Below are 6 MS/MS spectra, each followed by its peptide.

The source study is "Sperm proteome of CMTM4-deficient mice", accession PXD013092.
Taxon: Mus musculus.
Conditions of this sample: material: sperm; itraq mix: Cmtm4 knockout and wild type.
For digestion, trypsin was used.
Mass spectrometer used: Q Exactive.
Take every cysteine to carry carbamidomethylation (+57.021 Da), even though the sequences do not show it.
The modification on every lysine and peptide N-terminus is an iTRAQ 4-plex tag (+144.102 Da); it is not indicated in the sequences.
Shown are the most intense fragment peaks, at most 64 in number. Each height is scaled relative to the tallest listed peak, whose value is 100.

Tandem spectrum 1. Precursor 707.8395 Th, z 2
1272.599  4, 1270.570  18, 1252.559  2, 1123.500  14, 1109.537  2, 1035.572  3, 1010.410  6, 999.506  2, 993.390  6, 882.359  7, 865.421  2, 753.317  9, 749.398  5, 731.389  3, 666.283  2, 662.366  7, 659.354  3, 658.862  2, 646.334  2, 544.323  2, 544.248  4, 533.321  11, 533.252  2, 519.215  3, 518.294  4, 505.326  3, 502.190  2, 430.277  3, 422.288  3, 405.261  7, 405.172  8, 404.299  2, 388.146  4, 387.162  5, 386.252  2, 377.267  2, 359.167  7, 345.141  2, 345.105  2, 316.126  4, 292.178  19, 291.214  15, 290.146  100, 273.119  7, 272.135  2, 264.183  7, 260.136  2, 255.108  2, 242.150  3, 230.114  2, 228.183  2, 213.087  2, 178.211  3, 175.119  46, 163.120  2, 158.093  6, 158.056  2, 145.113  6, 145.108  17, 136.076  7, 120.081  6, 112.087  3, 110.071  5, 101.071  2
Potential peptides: {"FLQESFNN(+0.98)DR": "secure, 99%"}
PTMs: deamidation on N8; Precursor mass error: -0.1 ppm; Intensity explained: 72%; Bonds covered: 9 of 9
What each peak is: y2 = 290.15; y1 = 175.12; b1 = 292.18; cleaved tag = 145.11; y9 = 1123.50; b3 = 533.32; y6 = 753.32; y3 = 405.17; a1 = 264.18; y2-NH3 = 273.12; y7 = 882.36; b4 = 662.37; b2 = 405.26; y8-NH3 = 993.39; immonium F = 120.08; y1-NH3 = 158.09; y8 = 1010.41; y3-H2O = 387.16; b5 = 749.40; y3-NH3 = 388.15; a3 = 505.33; LQ internal = 242.15; b5-H2O = 731.39; immonium R-NH3 = 112.09; y4 = 519.22; a2 = 377.27; y4-NH3 = 502.19; y5 = 666.28; NN(+0.98)D internal = 345.11; QES internal = 345.14; y2-H2O = 272.14; immonium Q = 101.07

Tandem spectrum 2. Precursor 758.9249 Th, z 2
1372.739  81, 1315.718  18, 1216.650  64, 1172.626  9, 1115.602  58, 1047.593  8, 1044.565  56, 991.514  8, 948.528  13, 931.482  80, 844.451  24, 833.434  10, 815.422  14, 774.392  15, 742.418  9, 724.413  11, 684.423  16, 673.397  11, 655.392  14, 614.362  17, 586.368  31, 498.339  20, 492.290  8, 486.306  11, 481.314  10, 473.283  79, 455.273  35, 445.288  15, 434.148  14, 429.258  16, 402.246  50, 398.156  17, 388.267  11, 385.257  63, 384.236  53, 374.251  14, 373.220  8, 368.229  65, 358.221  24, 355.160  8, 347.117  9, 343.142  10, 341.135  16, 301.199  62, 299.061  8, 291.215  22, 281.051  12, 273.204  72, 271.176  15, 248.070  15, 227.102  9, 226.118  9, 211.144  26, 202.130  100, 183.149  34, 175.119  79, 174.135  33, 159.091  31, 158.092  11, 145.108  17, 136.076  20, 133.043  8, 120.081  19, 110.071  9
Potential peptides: {"GVTALSCWLPLR": "secure, 99%"}
PTMs: only the fixed ones; Precursor mass error: -0.1 ppm; Intensity explained: 77%; Bonds covered: 10 of 11
What each peak is: b1 = 202.13; y7 = 931.48; y1 = 175.12; b4 = 473.28; a2 = 273.20; y3-NH3 = 368.23; y10 = 1216.65; y3 = 385.26; b2 = 301.20; y9 = 1115.60; y8 = 1044.57; b3-H2O = 384.24; b3 = 402.25; b4-H2O = 455.27; LP-CO internal = 183.15; a1 = 174.14; immonium W = 159.09; b5 = 586.37; LP internal = 211.14; y6 = 844.45; y4 = 498.34; y11 = 1315.72; cleaved tag = 145.11; y5 = 684.42; SC internal = 248.07; y2-NH3 = 271.18; a4 = 445.29; b7-H2O = 815.42; b6-H2O = 655.39; a3 = 374.25; SCW internal = 434.15; y1-NH3 = 158.09; b6 = 673.40; y4-NH3 = 481.31; b7 = 833.43; CW internal = 347.12; immonium C(cam) = 133.04

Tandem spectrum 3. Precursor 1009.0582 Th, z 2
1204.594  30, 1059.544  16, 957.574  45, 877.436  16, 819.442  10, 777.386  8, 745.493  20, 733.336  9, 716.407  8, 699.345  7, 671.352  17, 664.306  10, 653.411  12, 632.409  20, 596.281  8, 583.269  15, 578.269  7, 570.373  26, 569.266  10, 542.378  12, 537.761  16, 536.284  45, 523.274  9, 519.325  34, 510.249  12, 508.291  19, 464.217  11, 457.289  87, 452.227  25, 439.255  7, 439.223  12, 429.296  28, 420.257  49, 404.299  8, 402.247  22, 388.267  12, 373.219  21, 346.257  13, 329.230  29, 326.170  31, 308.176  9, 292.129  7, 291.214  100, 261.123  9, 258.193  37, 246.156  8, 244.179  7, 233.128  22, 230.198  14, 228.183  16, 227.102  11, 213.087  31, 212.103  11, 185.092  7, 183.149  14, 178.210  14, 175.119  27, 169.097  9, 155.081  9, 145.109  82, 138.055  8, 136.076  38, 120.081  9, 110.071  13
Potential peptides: {"LAQLTGESDPDLLVEK isolated at M+1": "secure, 99%"}
PTMs: only the fixed ones; Intensity explained: 54%; Bonds covered: 10 of 15
What each peak is: y1 = 291.21; b3 = 457.29; cleaved tag = 145.11; y2 = 420.26; y7 = 957.57; b1 = 258.19; y3 = 519.33; PDL internal = 326.17; DP internal = 213.09; b2 = 329.23; a3 = 429.30; b4 = 570.37; y2-H2O = 402.25; y4 = 632.41; y5 = 745.49; b9 = 1059.54; a1 = 230.20; b5-H2O = 653.41; a4 = 542.38; PDLL internal = 439.26; DP-CO internal = 185.09

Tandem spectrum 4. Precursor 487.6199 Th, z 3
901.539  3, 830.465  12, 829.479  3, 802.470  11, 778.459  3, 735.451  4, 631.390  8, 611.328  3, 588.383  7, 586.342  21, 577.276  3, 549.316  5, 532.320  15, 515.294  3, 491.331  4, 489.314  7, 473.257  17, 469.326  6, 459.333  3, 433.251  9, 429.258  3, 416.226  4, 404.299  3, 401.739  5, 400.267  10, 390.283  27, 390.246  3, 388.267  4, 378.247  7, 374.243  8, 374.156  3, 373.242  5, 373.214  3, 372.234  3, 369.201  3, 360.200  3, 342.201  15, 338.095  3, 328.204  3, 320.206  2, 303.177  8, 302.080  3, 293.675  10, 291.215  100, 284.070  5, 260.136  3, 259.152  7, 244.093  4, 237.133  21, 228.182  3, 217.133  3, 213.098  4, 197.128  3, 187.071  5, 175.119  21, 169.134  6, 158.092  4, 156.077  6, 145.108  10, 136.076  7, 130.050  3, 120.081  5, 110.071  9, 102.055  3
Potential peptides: {"RGDLPFVVTR(+0.98)R": "probable, 90%"}
PTMs: citrullination on R10; Precursor mass error: -0.2 ppm; Intensity explained: 37%; Bonds covered: 7 of 10
What each peak is: b4 = 586.34; y1 = 175.12; b3 2+ = 237.13; b3 = 473.26; y4 = 532.32; b5 2+ = 342.20; b6 = 830.47; a6 = 802.47; b4 2+ = 293.68; cleaved tag = 145.11; y3 = 433.25; y5 = 631.39; immonium F = 120.08; y3-NH3 = 416.23; y1-NH3 = 158.09; y4-NH3 = 515.29; y6 = 778.46; y7-H2O 2+ = 429.26

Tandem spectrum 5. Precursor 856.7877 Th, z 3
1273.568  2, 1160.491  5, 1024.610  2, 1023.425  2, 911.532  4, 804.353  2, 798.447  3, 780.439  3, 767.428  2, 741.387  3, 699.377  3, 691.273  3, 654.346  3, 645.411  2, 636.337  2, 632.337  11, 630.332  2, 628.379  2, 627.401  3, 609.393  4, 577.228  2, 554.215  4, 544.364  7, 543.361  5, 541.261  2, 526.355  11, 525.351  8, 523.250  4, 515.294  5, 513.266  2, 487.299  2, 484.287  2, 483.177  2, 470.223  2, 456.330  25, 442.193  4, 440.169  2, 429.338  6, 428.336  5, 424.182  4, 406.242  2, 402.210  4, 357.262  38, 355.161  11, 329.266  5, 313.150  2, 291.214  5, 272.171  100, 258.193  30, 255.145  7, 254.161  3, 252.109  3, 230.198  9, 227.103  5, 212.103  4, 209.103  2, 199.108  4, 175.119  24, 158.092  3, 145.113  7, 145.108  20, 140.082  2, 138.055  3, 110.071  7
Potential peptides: {"IPEQSVLLLHACAHNPTGVDPR": "probable, 90%"}
PTMs: only the fixed ones; Precursor mass error: +0.5 ppm; Intensity explained: 58%; Bonds covered: 9 of 21
What each peak is: y2 = 272.17; b1 = 258.19; y1 = 175.12; cleaved tag = 145.11; PEQ internal = 355.16; a1 = 230.20; immonium H = 110.07; y2-NH3 = 255.15; PE internal = 227.10; NP internal = 212.10; PEQS internal = 442.19; b7 = 911.53; PT internal = 199.11; y7 = 741.39; HN internal = 252.11; y2-H2O = 254.16; b6 = 798.45; PEQSVL internal = 654.35; b6-H2O = 780.44; y1-NH3 = 158.09; b5 = 699.38; PEQSV internal = 541.26; b8 = 1024.61; CAHN internal = 483.18; PTGVD internal = 470.22; b3 = 484.29; NPT internal = 313.15; HACA internal = 440.17; HA internal = 209.10

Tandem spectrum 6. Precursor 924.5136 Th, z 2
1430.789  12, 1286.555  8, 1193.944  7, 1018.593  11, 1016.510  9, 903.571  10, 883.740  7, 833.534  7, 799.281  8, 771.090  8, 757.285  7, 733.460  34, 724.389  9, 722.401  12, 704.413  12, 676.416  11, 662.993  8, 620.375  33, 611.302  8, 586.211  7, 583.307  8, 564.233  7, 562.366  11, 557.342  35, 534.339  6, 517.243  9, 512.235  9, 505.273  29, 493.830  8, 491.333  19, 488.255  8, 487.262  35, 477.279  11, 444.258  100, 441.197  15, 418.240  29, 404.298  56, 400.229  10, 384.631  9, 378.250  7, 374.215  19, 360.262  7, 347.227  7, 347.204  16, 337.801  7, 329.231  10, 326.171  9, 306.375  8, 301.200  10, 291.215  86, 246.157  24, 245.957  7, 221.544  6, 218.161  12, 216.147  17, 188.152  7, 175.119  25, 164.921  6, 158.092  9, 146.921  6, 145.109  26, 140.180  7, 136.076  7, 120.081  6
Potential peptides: {"TTASPLDDAVLSELK": "secure, 99%"}
PTMs: only the fixed ones; Precursor mass error: -0.3 ppm; Intensity explained: 49%; Bonds covered: 11 of 14
What each peak is: y1 = 291.22; y2 = 404.30; b4-H2O = 487.26; y5 = 733.46; y4 = 620.38; b3 = 418.24; b4 = 505.27; cleaved tag = 145.11; b1 = 246.16; b2 = 347.20; PLDD internal = 441.20; a1 = 218.16; y12 = 1430.79; a4 = 477.28; y8 = 1018.59; b3-H2O = 400.23; y7 = 903.57; PLD internal = 326.17; b9 = 1016.51; PLDDA internal = 512.24; PLDDAV internal = 611.30